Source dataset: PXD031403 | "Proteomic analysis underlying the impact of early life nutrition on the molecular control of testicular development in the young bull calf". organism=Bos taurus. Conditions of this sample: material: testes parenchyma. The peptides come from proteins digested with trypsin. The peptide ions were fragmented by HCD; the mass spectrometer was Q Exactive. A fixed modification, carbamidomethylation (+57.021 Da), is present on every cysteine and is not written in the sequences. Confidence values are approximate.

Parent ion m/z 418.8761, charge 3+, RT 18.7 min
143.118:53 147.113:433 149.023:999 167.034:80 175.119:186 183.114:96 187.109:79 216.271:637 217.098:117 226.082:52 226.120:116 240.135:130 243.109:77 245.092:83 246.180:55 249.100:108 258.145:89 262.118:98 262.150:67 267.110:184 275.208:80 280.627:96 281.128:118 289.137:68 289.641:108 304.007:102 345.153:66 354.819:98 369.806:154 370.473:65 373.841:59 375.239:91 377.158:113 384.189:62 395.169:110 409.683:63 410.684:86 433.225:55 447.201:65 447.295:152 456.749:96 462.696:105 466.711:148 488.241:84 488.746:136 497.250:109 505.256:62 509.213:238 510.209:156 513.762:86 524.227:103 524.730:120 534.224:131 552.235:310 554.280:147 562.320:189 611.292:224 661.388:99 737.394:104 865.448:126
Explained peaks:
ion	m/z
y1	147.113
b2-NH3	245.092
b2	262.118
y2	275.208
y8++	433.225
b4	447.201
y4	447.295
y9-H2O++	488.241
y9-NH3++	488.746
y9++	497.250
y10++	554.280
y5	562.320
y6	661.388
y8	865.448
Putative peptide: FNQGM(ox)VDTAKK (almost certain, 99%)
Modified residues: oxidation on M5; Error: -0.8 ppm; Matched intensity: 22%; Bond coverage: 9 of 10; Protein: Protein disulfide isomerase CRELD2 (CRELD2, Q2KIT5); Residues: 38-48; Taxon: Bos taurus; Order not shown by the fragments: T8-A9